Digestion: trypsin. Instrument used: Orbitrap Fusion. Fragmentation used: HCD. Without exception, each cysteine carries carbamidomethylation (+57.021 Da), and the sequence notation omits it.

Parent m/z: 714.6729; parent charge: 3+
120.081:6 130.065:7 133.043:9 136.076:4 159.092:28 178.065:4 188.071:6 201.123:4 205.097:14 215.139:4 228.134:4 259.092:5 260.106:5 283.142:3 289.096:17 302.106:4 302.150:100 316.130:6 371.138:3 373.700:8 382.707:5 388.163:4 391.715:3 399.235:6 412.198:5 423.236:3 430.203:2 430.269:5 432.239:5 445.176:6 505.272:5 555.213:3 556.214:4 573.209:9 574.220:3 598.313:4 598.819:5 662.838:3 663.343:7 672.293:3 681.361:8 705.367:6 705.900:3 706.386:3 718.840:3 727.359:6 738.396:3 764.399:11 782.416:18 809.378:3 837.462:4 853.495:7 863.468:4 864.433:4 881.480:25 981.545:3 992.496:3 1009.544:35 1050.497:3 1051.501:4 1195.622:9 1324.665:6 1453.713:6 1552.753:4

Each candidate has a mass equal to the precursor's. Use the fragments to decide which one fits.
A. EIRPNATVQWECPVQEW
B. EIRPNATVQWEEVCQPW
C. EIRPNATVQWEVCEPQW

B - EIRPNATVQWEEVCQPW.

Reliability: 99%
Fragment ions: 133.043 -> Imm-C(cam), 159.092 -> Imm-W, 201.123 -> internal TV, 205.097 -> y1, 215.139 -> a2, 228.134 -> internal VQ, 259.092 -> internal EE, 260.106 -> internal VC, 283.142 -> internal PNA, 289.096 -> internal CQ, 302.150 -> y2, 316.130 -> internal WE, 382.707 -> b7-H2O++, 388.163 -> internal VCQ, 391.715 -> b7++, 399.235 -> b3, 412.198 -> y3-H2O, 430.203 -> y3, 432.239 -> b8-H2O++, 505.272 -> b9++, 573.209 -> y4-NH3, 598.313 -> b10++, 598.819 -> b10++ isotope, 662.838 -> b11++, 672.293 -> y5-NH3, 681.361 -> b6, 718.840 -> b12-NH3++, 727.359 -> b12++, 764.399 -> b7-H2O, 782.416 -> b7, 853.495 -> a8, 863.468 -> b8-H2O, 881.480 -> b8, 981.545 -> a9, 1009.544 -> b9, 1195.622 -> b10, 1324.665 -> b11, 1453.713 -> b12, 1552.753 -> b13